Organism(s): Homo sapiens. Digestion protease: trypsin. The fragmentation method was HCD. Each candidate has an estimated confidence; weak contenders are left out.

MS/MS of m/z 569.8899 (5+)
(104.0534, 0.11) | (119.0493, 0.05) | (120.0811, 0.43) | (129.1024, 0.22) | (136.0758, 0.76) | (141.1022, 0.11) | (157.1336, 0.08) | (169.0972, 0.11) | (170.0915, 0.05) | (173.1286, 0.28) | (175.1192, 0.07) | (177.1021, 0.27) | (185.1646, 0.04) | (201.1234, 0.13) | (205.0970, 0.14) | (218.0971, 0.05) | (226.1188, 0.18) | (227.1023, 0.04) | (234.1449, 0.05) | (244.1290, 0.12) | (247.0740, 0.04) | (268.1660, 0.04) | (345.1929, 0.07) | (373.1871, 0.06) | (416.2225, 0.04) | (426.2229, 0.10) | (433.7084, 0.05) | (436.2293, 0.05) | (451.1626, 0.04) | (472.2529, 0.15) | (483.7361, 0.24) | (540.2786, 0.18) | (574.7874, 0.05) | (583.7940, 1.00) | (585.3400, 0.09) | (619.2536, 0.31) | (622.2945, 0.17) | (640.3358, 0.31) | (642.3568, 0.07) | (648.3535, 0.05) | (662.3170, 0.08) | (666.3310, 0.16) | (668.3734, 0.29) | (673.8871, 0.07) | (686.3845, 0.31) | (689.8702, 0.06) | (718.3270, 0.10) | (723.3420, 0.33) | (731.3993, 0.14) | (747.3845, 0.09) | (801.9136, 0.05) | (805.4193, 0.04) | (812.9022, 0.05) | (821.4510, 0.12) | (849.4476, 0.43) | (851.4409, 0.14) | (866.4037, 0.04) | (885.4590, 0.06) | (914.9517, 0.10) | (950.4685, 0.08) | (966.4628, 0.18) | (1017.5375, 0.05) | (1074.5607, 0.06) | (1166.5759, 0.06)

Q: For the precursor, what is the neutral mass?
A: Take the m/z, subtract 1.00728, multiply what remains by 5, and you get 2844.413 Da.

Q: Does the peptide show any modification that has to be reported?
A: No reportable modification.

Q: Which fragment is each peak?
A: 175.1192 = y1 +R; 436.2293 = y3 +NF; 622.2945 = y5 +GE; 723.3420 = y6 +T; 851.4409 = y7 +K; 426.2229 = y7++; 966.4628 = y8 +D; 483.7361 = y8++; 540.2786 = y9++ +I; 1166.5759 = y10 +S; 583.7940 = y10++; 640.3358 = y11++ +I; 689.8702 = y12++ +V; 747.3845 = y13++ +D; 812.9022 = y14++ +M; 914.9517 = y16++ +GF; 950.4685 = y17++ +A; 666.3310 = y18+++ +P; 472.2529 = b4; 585.3400 = b5 +I; 686.3845 = b6 +T; 849.4476 = b7 +Y; 1017.5375 = b9 +PA; 1074.5607 = b10 +G; 574.7874 = y10-H2O++; 120.0811 = b2-NH3++; 668.3734 = b6-H2O; 416.2225 = b7-H2O++; 821.4510 = a7; 141.1022 = internal PA-CO; 169.0972 = internal PA; 173.1286 = internal IS-CO; 177.1021 = internal GF-CO; 201.1234 = internal IS; 205.0970 = internal GF; 226.1188 = internal PAG; 244.1290 = internal DK; 247.0740 = internal MD; 373.1871 = internal PAGF; 451.1626 = internal GFMD; 619.2536 = internal PAGFMD; 104.0534 = imm(M); 136.0758 = imm(Y)

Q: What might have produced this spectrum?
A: VRTDITYPAGFMDVISIDKTGENFR
Reliability: very high

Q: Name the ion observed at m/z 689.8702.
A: At m/z 689.8702 the ion is y12++, which denotes the last 12 residues (VISIDKTGENFR), charge 2+.

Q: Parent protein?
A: Small ribosomal subunit protein eS4, X isoform (RPS4X, P62701), residues 76 to 100.

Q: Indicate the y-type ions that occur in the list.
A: y1, y3, y5, y6, y7, y8, y9, y10, y11, y12, y13, y14, y16, y17 and y18.

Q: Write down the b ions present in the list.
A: b4, b5, b6, b7, b9 and b10.